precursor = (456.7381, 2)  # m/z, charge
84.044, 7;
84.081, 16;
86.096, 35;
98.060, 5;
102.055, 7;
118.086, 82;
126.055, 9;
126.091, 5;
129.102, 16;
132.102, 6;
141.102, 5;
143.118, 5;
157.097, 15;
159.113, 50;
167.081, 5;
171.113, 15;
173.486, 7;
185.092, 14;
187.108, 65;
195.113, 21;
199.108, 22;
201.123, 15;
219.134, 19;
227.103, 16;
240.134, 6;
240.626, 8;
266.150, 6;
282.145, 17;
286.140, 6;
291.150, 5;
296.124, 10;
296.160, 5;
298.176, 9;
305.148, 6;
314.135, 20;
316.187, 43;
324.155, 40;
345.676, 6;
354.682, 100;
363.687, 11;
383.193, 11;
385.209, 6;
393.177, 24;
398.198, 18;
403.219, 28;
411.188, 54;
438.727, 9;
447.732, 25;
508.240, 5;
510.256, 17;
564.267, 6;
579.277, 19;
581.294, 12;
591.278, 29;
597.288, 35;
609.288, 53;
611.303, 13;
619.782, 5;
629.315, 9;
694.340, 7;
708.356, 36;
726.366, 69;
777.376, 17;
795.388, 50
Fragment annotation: immonium E-H2O (84.044) | immonium E (102.055) | y1 (118.086) | SP-CO internal (157.097) | a2 (159.113) | SP-H2O internal (167.081) | PT-CO internal (171.113) | SP internal (185.092) | b2 (187.108) | PP internal (195.113) | PT internal (199.108) | y2-H2O (201.123) | y2 (219.134) | PE internal (227.103) | b3-H2O (266.150) | SPP internal (282.145) | SPT internal (286.140) | PES-H2O internal (296.124) | y3-H2O (298.176) | PES internal (314.135) | y3 (316.187) | PPE internal (324.155) | y4-H2O (385.209) | y4 (403.219) | SPPE internal (411.188) | prec-H2O++ (447.732) | PPESP internal (508.240) | b5 (510.256) | b6-H2O (579.277) | b6 (597.288) | PPESPT internal (609.288) | y6-H2O (611.303) | y6 (629.315) | b7 (694.340) | y7-H2O (708.356) | y7 (726.366) | b8-H2O (777.376) | b8 (795.388)
Peptide: VSPPESPTV
Chance of being right: 99%
Alternatives: none found
PTMs: none | Theoretical neutral mass: 911.4600 Da | From protein: Bcl-2-like protein 13 (BCL2L13, Q9BXK5) | Protein positions: 235-243 | Organism: Homo sapiens | Order taken from the database: V1-S2, P4-E5

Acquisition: The sample originates from Homo sapiens. The sample: run type: fraction series; strain: SK-N-MC expressing HLA-A*02:01; material: cells; health: Ewing sarcoma; treatment: interferon gamma; dose: 100 IU/mL; time: 24 h; extract: HLA class I peptides (bb7.2 immunoprecipitation); fraction: 1. Protease: none. Spectra were acquired by HCD fragmentation; the instrument was Orbitrap Fusion.